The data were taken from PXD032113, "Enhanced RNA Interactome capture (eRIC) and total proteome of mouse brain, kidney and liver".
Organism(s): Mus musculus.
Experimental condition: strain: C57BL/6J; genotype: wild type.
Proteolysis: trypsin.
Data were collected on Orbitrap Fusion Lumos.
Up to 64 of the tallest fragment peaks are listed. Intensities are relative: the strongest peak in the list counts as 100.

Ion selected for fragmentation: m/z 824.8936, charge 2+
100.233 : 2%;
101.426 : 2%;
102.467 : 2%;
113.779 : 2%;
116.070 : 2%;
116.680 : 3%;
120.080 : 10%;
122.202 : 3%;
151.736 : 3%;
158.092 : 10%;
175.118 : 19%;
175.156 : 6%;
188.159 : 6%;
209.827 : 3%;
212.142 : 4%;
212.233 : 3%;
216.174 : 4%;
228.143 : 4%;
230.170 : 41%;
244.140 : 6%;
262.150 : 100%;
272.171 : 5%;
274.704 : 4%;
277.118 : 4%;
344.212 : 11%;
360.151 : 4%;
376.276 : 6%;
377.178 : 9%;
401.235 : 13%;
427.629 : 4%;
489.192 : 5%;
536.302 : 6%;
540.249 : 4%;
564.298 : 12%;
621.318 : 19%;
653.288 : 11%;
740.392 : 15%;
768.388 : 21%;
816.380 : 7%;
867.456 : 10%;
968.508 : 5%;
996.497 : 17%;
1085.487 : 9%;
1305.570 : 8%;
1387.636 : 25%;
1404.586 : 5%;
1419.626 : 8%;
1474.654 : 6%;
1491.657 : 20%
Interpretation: [TMT6plex]-NGYGFVEFEDSR (0.99)
Calculated monoisotopic mass: 1647.7732 Da; Mass error: -0.3 ppm; Intensity explained: 79%; Backbone bonds with an ion: 10 of 11; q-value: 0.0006; Protein match: Serine/arginine-rich splicing factor 6 (Srsf6, Q3TWW8); Order not shown by the fragments: F8-E9
Fragment matches: 120.080: F immonium | 158.092: y(1)-NH3 | 175.118: y(1) | 230.170: cleaved tag | 244.140: y(2)-H2O | 262.150: y(2) | 277.118: internal EF | 344.212: b(1) | 360.151: y(3)-NH3 | 377.178: y(3) | 401.235: b(2) | 489.192: y(4)-NH3 | 536.302: a(3) | 564.298: b(3) | 621.318: b(4) | 653.288: y(5) | 740.392: a(5) | 768.388: b(5) | 816.380: prec-NH3++ | 867.456: b(6) | 968.508: a(7) | 996.497: b(7) | 1085.487: y(9) | 1305.570: y(11) | 1387.636: b(10) | 1474.654: b(11)